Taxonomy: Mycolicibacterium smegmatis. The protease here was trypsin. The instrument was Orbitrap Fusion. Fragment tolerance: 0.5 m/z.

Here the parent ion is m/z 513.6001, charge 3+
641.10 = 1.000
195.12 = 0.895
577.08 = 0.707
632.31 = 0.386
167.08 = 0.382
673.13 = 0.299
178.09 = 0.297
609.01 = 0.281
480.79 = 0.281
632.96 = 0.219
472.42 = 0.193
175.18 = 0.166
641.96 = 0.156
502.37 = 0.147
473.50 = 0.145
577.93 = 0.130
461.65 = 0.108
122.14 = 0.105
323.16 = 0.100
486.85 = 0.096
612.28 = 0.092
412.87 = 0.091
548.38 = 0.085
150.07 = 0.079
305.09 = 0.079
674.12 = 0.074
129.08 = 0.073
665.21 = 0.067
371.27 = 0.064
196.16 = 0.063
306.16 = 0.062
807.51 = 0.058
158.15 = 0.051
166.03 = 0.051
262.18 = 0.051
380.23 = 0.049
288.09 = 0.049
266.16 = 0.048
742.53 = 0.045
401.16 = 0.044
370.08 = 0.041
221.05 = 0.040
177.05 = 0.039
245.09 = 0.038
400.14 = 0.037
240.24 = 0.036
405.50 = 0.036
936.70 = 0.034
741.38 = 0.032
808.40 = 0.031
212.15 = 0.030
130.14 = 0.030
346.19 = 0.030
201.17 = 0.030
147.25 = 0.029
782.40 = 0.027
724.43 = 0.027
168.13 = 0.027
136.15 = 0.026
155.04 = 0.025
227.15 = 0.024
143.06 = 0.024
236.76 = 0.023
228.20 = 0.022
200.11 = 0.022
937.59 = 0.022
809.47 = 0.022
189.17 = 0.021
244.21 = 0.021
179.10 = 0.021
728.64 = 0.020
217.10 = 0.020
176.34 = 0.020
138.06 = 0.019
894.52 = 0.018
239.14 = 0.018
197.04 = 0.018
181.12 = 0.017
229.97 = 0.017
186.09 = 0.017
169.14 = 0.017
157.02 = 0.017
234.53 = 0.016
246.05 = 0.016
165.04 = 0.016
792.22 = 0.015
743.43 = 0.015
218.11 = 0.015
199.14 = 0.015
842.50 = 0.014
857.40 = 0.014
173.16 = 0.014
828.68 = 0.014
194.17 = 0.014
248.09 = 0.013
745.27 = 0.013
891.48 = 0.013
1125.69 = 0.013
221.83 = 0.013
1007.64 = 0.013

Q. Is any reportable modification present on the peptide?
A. Yes, the following: oxidation on M8.

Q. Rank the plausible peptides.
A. GHQGAAEM(ox)LRPISR
Probability: 99%
Runners-up: none

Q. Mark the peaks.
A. [(195.12, "b(2)"), (167.08, "a(2)"), (673.13, "y(12)²⁺"), (609.01, "y(11)²⁺"), (472.42, "y(4)"), (175.18, "y(1)"), (323.16, "b(3)"), (158.15, "y(1)-NH3"), (262.18, "y(2)"), (380.23, "b(4)"), (244.21, "y(2)-H2O")]

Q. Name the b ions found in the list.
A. b2, b3 and b4.

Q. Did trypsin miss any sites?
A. It has none.

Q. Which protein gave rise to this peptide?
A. Acyl-CoA dehydrogenase (fadE23, I7G5N6), residues 18 to 31.